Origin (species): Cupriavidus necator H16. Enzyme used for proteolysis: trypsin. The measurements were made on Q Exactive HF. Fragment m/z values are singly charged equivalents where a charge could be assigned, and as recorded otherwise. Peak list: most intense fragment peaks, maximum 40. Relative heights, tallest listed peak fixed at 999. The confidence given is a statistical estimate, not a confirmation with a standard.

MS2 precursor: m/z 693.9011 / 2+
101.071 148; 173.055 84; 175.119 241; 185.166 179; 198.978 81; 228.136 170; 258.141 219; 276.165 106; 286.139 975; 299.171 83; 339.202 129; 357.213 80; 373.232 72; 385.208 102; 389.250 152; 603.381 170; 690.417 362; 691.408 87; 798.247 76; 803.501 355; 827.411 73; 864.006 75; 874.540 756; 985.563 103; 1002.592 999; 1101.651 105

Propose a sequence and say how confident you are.
GDLVQALSTLLTR
How sure: confident

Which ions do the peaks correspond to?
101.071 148 Q immonium; 173.055 84 b2; 175.119 241 y1; 185.166 179 unassigned; 198.978 81 unassigned; 228.136 170 internal VQ; 258.141 219 a3; 276.165 106 y2; 286.139 975 b3; 299.171 83 internal VQA; 339.202 129 unassigned; 357.213 80 a4; 373.232 72 unassigned; 385.208 102 b4; 389.250 152 y3; 603.381 170 y5; 690.417 362 y6; 691.408 87 unassigned; 798.247 76 unassigned; 803.501 355 y7; 827.411 73 unassigned; 864.006 75 unassigned; 874.540 756 y8; 985.563 103 y9-NH3; 1002.592 999 y9; 1101.651 105 y10